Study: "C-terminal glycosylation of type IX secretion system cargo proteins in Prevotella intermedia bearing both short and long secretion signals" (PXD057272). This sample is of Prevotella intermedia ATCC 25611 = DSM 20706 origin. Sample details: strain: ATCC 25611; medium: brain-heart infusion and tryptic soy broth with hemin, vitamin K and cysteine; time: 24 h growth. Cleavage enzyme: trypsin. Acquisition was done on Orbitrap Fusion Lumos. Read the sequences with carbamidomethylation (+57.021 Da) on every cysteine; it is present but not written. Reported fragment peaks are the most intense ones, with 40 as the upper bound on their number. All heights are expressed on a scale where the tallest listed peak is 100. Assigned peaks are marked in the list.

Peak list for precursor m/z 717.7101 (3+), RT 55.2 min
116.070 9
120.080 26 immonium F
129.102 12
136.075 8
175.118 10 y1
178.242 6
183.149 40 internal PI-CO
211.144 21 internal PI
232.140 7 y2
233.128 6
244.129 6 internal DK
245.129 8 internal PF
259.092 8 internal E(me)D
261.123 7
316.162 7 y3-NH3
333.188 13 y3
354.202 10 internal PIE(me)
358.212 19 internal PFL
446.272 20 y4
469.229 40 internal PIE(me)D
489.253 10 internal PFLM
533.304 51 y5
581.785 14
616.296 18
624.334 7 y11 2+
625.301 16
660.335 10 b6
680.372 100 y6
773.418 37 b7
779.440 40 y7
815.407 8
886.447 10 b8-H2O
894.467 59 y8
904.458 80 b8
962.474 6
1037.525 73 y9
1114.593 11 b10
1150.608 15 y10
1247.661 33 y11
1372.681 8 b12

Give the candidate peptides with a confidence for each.
ATDKPFLMPIE(me)DVFSITGR (prob. 90%)